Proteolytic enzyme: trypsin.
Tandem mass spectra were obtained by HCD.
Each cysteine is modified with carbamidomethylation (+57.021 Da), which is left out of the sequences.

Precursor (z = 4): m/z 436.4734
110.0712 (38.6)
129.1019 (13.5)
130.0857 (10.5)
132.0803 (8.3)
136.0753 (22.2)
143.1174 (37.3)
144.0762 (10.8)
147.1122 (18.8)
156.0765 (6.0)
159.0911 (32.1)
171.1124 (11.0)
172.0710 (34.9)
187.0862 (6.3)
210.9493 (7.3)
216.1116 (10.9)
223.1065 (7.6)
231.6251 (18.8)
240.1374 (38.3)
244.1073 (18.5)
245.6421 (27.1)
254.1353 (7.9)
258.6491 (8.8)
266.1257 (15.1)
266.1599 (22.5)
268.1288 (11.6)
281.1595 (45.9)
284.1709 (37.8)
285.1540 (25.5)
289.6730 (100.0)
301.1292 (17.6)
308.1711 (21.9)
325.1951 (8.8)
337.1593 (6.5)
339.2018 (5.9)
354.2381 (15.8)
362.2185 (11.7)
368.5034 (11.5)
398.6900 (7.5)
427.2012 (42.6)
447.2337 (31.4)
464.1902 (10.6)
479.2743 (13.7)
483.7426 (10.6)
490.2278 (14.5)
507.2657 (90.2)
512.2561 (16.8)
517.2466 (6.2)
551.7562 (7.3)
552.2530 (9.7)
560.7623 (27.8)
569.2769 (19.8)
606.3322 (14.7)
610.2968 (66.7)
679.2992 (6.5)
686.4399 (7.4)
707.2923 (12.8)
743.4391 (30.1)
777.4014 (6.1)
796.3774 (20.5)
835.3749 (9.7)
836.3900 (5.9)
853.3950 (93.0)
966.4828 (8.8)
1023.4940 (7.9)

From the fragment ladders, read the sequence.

With m/z 436.4734 and charge 4+, the precursor has a neutral mass of 1741.864 Da.

The y series goes from the C-terminus, and its starting value is water plus a proton (19.018):
y1 147.1122: +128.0944 = K
y2 284.1709: +137.0587 = H
y3 447.2337: +163.0628 = Y
y4 610.2968: +163.0631 = Y
y5 796.3774: +186.0806 = W
y6 853.3950: +57.0176 = G
y7 966.4828: +113.0878 = L/I
y8 1023.4940: +57.0112 = G
Final y -> MH+: 719.38 = an unresolved gap

Take a proton (1.007) as the start and read the b series from the N-terminus:
b2 171.1124: +170.1051 = perhaps A + V, or G + L/I (order unknown)
b3 308.1711: +137.0587 = H
b5 507.2657: +199.0946 = perhaps A + Q (order unknown)
b6 606.3322: +99.0665 = V
b8 777.4014: +171.0692 = perhaps G + N (order unknown)

The complement of y 1023.4940 lies 114.05 from b 606.3322: N

These steps get as far as {170.1051}H{199.0946}VNGLGWYYHK, leaving the gaps open. L = Leu or Ile.

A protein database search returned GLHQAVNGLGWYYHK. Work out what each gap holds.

The gap of 170.1051 is GL, calculated 170.106.
The gap of 199.0946 is QA, calculated 199.096.
Calculated mass 1741.869 Da; observed 1741.864 Da.

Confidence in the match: firm
Peak labels:
110.0712	immonium H
129.1019	y(1)-H2O
130.0857	y(1)-NH3
136.0753	immonium Y
143.1174	a(2)
144.0762	int(NG-CO)
147.1122	y(1)
159.0911	immonium W
171.1124	b(2)
172.0710	int(NG)
216.1116	int(GW-CO)
244.1073	int(GW)
254.1353	b(5) 2+
266.1257	y(5) 3+
266.1599	y(2)-H2O
284.1709	y(2)
285.1540	int(AVN)
301.1292	int(YH)
308.1711	b(3)
337.1593	int(HQA)
398.6900	y(5) 2+
427.2012	y(6) 2+
447.2337	y(3)
464.1902	int(YYH)
479.2743	a(5)
483.7426	y(7) 2+
507.2657	b(5)
512.2561	y(8) 2+
560.7623	y(9)-NH3 2+
569.2769	y(9) 2+
606.3322	b(6)
610.2968	y(4)
777.4014	b(8)
796.3774	y(5)
853.3950	y(6)
966.4828	y(7)
1023.4940	y(8)